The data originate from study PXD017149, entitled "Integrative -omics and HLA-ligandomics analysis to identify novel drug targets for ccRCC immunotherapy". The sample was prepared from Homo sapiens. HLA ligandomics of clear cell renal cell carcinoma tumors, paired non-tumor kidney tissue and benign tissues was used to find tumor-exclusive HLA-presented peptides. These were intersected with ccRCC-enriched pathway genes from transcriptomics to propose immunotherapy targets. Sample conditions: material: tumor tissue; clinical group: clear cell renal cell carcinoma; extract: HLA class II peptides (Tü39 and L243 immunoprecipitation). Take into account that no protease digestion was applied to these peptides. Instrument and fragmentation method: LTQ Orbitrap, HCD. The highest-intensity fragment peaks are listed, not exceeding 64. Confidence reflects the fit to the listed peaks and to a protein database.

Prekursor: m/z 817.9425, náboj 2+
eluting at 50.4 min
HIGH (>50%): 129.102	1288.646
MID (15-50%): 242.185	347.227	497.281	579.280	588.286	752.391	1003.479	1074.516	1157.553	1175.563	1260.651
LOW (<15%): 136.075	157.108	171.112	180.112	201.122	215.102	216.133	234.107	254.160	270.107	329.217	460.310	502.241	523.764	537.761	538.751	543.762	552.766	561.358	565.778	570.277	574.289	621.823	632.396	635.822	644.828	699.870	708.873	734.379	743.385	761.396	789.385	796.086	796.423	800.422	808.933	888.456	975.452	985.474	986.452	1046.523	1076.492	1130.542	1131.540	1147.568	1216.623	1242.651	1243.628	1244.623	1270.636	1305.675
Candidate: RPKDYEVDATLKSL (prob. 99%)
PTMs: none | Molecular formula: C72H119N19O24 | Theoretical neutral mass: 1633.8675 Da | Precursor mass error: +1.8 ppm | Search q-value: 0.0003 | From protein: Collagen alpha-2(I) chain (COL1A2, P08123) | Protein's organism: Homo sapiens | Observed mass: 1633.870 Da | Residues the ladder does not order: R1-P2, K3-D4, Y5-E6
Peak identities: 136.075 [Imm-Y] | 201.122 [y2-H2O] | 215.102 [int(VD)] | 216.133 [int(KS)] | 242.185 [int(LK)] | 254.160 [b2] | 329.217 [y3-H2O] | 347.227 [y3] | 460.310 [y4] | 497.281 [b4] | 502.241 [b8²⁺] | 537.761 [b9²⁺] | 561.358 [y5] | 579.280 [b10-H2O²⁺] | 588.286 [b10²⁺] | 632.396 [y6] | 635.822 [b11-H2O²⁺] | 644.828 [b11²⁺] | 699.870 [b12-H2O²⁺] | 708.873 [b12²⁺] | 743.385 [b13-H2O²⁺] | 752.391 [b13²⁺] | 761.396 [a6] | 789.385 [b6] | 808.933 [parent-H2O²⁺] | 888.456 [b7] | 985.474 [b8-H2O] | 986.452 [b8-NH3] | 1003.479 [b8] | 1046.523 [a9] | 1074.516 [b9] | 1147.568 [a10] | 1157.553 [b10-H2O] | 1175.563 [b10] | 1260.651 [a11] | 1270.636 [b11-H2O] | 1288.646 [b11]